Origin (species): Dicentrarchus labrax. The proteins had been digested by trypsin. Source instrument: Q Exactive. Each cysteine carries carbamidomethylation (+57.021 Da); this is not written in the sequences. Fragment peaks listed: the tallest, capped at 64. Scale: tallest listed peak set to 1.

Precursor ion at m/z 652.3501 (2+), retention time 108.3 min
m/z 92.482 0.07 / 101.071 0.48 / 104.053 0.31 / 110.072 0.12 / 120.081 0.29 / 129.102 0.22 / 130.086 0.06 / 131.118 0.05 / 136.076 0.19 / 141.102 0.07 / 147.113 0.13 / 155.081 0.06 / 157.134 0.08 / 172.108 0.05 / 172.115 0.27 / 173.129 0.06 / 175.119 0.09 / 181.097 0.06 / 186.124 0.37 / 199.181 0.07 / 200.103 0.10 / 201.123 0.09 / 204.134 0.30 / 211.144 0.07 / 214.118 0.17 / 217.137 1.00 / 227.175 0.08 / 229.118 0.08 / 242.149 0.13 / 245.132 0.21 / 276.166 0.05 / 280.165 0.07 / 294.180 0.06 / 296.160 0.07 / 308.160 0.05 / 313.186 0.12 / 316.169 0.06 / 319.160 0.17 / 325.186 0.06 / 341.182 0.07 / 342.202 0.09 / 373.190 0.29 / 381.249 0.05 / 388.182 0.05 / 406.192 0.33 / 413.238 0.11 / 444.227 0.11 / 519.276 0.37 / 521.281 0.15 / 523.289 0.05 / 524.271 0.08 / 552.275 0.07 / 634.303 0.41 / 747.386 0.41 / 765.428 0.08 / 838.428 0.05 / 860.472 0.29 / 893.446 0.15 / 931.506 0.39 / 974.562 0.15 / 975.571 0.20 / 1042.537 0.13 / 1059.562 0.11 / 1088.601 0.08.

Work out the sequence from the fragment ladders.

With a charge of 2+, the precursor at m/z 652.3501 amounts to 1302.686 Da as a neutral molecule.

The y series is read from the C-terminus and starts from water plus a proton (19.018):
y1 147.113: +128.095 = K
y2 204.134: +57.021 = G
y3 319.160: +115.026 = tentatively D
y4 406.192: +87.032 = S
y5 519.276: +113.084 = L/I
y6 634.303: +115.027 = D
y7 747.386: +113.083 = L/I
y8 860.472: +113.086 = L/I
y9 931.506: +71.034 = A
y10 1059.562: +128.056 = Q
How far from the last y ion to MH+? 244.13 = a gap, perhaps F + P, or L/I + M

b series (read from the N-terminus; start 1.007, a proton):
b2 245.132: +244.125 = a gap, perhaps F + P, or L/I + M
b3 373.190: +128.058 = Q
b4 444.227: +71.037 = A

These steps get as far as [244.125]QALLDLS[115.026]GK, leaving the gaps open. I and L are not distinguished.

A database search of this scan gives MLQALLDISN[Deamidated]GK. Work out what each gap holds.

ML weighs 244.125, for the gap of 244.125.
N[Deamidated] weighs 115.027, for the gap of 115.026.
Calculated mass 1302.685 Da; observed 1302.686 Da.

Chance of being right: 0.99
Matched peaks: 101.071 = Q immonium | 104.053 = M immonium | 129.102 = y1-H2O | 130.086 = y1-NH3 | 147.113 = y1 | 172.108 = internal QA-CO | 173.129 = internal IS-CO | 186.124 = y2-H2O | 199.181 = internal LL-CO | 200.103 = internal QA | 201.123 = internal IS | 204.134 = y2 | 217.137 = a2 | 227.175 = internal LL | 229.118 = internal LD | 242.149 = internal LQ | 245.132 = b2 | 313.186 = internal LQA | 319.160 = y3 | 342.202 = internal LLD | 373.190 = b3 | 388.182 = y4-H2O | 406.192 = y4 | 413.238 = internal ALLD | 444.227 = b4 | 519.276 = y5 | 521.281 = y10-H2O++ | 634.303 = y6 | 747.386 = y7 | 860.472 = y8 | 931.506 = y9 | 1042.537 = y10-NH3 | 1059.562 = y10